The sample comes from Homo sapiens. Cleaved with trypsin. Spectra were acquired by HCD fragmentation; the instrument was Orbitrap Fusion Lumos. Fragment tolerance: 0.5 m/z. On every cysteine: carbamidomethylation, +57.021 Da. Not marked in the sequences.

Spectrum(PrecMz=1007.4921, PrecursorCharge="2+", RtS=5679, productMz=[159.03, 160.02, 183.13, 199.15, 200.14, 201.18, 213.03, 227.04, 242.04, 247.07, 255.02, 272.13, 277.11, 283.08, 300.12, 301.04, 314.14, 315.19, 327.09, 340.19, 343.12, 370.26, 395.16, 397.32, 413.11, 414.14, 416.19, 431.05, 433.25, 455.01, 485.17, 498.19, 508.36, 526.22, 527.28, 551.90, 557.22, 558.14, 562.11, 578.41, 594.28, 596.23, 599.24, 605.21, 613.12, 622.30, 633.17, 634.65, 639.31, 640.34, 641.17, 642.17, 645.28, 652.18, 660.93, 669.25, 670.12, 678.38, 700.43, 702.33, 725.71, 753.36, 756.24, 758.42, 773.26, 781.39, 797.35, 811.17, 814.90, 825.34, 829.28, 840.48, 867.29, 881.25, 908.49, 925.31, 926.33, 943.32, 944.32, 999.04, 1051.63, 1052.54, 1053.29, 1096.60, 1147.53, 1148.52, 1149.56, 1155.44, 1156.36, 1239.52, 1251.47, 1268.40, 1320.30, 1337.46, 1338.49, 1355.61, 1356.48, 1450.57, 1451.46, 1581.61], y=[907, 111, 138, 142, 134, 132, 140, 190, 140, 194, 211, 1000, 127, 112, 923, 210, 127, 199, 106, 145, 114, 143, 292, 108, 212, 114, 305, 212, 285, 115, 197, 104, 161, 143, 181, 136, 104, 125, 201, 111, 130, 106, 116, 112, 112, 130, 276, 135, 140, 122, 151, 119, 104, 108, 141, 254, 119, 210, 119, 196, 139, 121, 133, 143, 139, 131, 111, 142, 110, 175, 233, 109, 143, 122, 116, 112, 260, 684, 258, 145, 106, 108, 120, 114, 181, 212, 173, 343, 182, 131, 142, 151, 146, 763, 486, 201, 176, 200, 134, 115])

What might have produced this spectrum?
AVAQDNTENPDLSIIWID (high)

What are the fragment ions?
159.03 [immonium W], 242.04 [b3], 247.07 [y2], 370.26 [b4], 416.19 [y3-NH3], 433.25 [y3], 485.17 [b5], 599.24 [b6], 700.43 [b7], 829.28 [b8], 925.31 [b9-H2O], 926.33 [b9-NH3], 943.32 [b9], 944.32 [b9 M+1], 1155.44 [b11], 1156.36 [b11 M+1], 1251.47 [b12-NH3], 1337.46 [b13-H2O], 1338.49 [b13-H2O M+1], 1355.61 [b13], 1356.48 [b13 M+1], 1450.57 [b14-H2O], 1451.46 [b14-H2O M+1]